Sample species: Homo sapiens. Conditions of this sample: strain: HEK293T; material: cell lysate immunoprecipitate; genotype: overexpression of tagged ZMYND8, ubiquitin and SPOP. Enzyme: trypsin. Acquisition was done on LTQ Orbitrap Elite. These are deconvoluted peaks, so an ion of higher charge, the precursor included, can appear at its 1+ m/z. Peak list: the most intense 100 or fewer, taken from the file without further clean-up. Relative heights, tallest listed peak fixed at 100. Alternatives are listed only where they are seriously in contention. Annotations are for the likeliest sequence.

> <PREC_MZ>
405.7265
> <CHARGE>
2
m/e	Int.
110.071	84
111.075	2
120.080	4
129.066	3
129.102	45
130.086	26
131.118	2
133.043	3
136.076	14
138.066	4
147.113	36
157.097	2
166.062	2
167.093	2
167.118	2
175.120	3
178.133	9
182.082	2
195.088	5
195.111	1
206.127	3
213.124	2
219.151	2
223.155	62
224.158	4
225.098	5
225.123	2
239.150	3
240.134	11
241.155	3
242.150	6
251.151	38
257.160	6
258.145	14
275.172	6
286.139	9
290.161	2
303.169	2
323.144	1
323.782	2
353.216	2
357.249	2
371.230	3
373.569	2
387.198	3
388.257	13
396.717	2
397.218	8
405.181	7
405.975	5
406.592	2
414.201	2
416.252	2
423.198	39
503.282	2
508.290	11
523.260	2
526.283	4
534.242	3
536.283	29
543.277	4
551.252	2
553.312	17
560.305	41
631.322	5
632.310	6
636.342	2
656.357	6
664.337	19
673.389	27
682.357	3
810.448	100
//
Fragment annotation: y1 (147.113), y2 (275.172), y3 (388.257), y6 (673.389), b2 (195.088), b4 (423.198), b5 (536.283), b6 (664.337), y1-H2O (129.102), y1-NH3 (130.086), y2-H2O (257.160), y2-NH3 (258.145), y3-NH3 (371.230), y6-NH3 (656.357), a2 (167.093), a5 (508.290), parent-H2O^2 (396.717), parent-NH3^2 (397.218), parent (810.448), int. IQ (242.150), int. GDI (286.139), imm H (110.071), imm H 13C (111.075)
Assignment: HGDIIQK 0.75; or HGIDIQK 0.20